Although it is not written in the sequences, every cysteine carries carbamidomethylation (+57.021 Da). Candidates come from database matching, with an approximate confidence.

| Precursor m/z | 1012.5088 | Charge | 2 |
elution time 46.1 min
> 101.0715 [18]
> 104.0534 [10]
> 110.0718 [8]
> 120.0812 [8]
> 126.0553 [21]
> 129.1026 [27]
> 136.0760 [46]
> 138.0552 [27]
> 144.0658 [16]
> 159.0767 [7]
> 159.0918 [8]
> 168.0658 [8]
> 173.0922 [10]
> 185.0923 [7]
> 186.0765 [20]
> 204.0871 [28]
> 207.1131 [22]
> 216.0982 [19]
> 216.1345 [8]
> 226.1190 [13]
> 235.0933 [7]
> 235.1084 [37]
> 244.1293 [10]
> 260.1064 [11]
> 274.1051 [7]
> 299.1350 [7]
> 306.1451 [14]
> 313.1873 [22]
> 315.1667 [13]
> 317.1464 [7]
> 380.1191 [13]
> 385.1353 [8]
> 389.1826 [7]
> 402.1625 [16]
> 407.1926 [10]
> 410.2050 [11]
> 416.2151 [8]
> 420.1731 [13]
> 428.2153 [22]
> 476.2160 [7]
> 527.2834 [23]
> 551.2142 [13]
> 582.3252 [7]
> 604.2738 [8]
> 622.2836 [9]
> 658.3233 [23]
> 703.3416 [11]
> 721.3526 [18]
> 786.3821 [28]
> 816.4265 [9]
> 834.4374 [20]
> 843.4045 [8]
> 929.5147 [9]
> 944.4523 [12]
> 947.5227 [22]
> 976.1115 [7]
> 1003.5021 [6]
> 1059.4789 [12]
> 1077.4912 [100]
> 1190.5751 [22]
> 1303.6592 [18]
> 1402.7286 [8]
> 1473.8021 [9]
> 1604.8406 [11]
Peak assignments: y2+ +TD = 235.0933; y4+ +QG = 420.1731; y5+ +M = 551.2142; y10+ = 1077.4912; y11+ +L = 1190.5751; y12+ +L = 1303.6592; y13+ +V = 1402.7286; b2+ +YA = 235.1084; b3+ +A = 306.1451; b4+ +T = 407.1926; b6+ +SQ = 622.2836; b7+ +V = 721.3526; b8+ +L = 834.4374; b9+ +L = 947.5227; b14+ = 1473.8021; b15+ +M = 1604.8406; y3-H2O+ = 274.1051; y4-H2O+ = 402.1625; y10-H2O+ = 1059.4789; b4-H2O+ = 389.1826; b5-H2O+ = 476.2160; b6-H2O+ = 604.2738; b7-H2O+ = 703.3416; b8-H2O+ = 816.4265; b9-H2O+ = 929.5147; a2+ = 207.1131; parent-H2O++ = 1003.5021; internal-GT = 159.0767; internal-AT = 173.0922; internal-PS = 185.0923; internal-SQ = 216.0982; internal-SK = 216.1345; internal-KD = 244.1293; internal-MQ = 260.1064; internal-TSQ-H2O = 299.1350; internal-PSK = 313.1873; internal-SQV = 315.1667; internal-TSQ = 317.1464; internal-TSQV = 416.2151; internal-PSKD = 428.2153; internal-PSKDV = 527.2834; internal-PSKDVM = 658.3233; imm(Q) = 101.0715; imm(M) = 104.0534; imm(Y) = 136.0760
Match: YAATSQVLLPSKDVMQGTD
Chance of being right: 0.99
PTMs: none
Chemical formula: C87H142N22O31S
Calculated mass: 2022.9932 Da
Error: +4.9 ppm
Share of listed intensity explained: 72%
Measured neutral mass: 2023.003 Da
Order taken from the database: Y1-A2, S5-Q6, P10-V14, Q16-G17, T18-D19

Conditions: Derived from Homo sapiens. Trypsin digestion, strong anion exchange enrichment with 0.4/0.8/1.6 M NaCl elution, chondroitinase ABC partial depolymerization; LC-MS/MS with HCD on Q Exactive (some on Orbitrap Fusion); variable collision energy and sodium adducts. Sample details: material: plasma; extract: strong anion exchange eluate, 0.8 M NaCl, chondroitinase ABC; method: Q Exactive, HCD. MS/MS fragmentation: HCD.